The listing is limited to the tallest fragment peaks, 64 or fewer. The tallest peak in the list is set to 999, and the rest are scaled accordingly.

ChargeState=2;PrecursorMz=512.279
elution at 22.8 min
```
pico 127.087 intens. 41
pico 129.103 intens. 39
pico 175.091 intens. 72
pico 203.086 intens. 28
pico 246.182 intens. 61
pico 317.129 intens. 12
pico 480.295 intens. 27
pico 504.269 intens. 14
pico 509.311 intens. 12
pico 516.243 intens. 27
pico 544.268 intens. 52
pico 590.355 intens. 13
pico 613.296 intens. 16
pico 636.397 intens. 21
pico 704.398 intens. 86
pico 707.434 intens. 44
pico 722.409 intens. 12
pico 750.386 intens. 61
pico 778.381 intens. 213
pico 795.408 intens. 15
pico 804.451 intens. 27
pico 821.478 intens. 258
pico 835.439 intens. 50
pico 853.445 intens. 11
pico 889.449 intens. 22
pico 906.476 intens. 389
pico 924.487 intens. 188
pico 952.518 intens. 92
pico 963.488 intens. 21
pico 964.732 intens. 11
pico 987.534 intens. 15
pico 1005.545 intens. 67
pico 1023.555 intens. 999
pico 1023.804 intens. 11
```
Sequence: AMNARPHKV
Probability correct: 99%
Modifications: none
Elemental formula: C43H74N16O11S
Share of listed intensity explained: 79%
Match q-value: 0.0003
Annotation:
- 1023.555: prec
- 906.476: b8
- 821.478: y7
- 778.381: b7
- 952.518: y8
- 175.091: a2
- 750.386: a7
- 246.182: y2
- 544.268: b5
- 707.434: y6
- 203.086: b2
- 804.451: y7-NH3
- 480.295: y4
- 889.449: b8-NH3
- 636.397: y5
- 317.129: b3

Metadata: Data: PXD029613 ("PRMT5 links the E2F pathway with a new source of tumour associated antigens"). Organism of origin: Homo sapiens. Sample conditions: strain: HCT116; material: colon cancer cells. The peptides were not produced by a protease digestion step. Data acquired on Orbitrap Fusion Lumos.